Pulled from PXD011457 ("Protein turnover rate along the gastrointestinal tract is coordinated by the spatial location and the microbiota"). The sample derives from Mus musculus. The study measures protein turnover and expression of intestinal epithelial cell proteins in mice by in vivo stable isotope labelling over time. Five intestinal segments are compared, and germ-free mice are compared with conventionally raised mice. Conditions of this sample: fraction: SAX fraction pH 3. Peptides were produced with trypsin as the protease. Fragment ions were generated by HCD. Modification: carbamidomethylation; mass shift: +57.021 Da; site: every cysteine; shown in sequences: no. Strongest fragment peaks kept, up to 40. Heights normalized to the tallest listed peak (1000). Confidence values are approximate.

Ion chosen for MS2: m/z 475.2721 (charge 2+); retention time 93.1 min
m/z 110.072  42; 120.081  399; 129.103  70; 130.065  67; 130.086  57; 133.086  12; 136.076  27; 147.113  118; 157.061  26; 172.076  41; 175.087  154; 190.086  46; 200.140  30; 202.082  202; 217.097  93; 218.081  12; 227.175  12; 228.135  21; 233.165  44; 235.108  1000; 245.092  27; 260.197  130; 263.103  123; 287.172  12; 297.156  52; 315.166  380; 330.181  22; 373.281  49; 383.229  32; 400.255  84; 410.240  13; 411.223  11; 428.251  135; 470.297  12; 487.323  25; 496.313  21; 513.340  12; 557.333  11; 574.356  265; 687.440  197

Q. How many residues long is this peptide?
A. 8 amino acid residues.

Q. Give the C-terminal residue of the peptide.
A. K, that is, lysine.

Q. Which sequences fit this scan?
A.
1. DFISNLLK - 0.99

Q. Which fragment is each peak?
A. 120.08 imm(F), 129.10 y1-H2O, 130.09 y1-NH3, 147.11 y1, 200.14 int NL-CO, 202.08 int SN, 227.18 int LL, 228.14 int NL, 235.11 a2, 245.09 b2-H2O, 260.20 y2, 263.10 b2, 297.16 int ISN-H2O, 315.17 int ISN, 373.28 y3, 428.25 int ISNL, 470.30 y4-NH3, 487.32 y4, 557.33 y5-NH3, 574.36 y5, 687.44 y6

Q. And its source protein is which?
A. Myosin light chain kinase, smooth muscle (Mylk, Q6PDN3), residues 1716 to 1723.

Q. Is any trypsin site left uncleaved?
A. The peptide contains none.

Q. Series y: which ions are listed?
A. y1, y2, y3, y4, y5 and y6.